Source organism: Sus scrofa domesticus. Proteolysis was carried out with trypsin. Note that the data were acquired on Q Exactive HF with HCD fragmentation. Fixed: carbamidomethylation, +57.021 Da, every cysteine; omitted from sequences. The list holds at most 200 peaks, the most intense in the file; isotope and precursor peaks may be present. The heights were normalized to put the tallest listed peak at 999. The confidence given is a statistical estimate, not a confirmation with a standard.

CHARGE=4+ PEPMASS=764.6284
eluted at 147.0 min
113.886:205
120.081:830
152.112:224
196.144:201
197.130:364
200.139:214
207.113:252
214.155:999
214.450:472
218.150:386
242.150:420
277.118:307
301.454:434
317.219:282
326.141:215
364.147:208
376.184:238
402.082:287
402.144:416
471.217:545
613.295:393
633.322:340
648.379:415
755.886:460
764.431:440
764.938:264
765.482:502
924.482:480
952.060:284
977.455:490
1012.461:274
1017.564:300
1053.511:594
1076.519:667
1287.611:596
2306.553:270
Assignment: QQVEGAAQEAVTAAGAAAQQVVDQTTEAGQK (confidence 60%)
Precursor neutral mass: 3054.484 Da
Fragment ions:
1076.519: y10
977.455: y9
613.295: b6
633.322: y6
1012.461: b10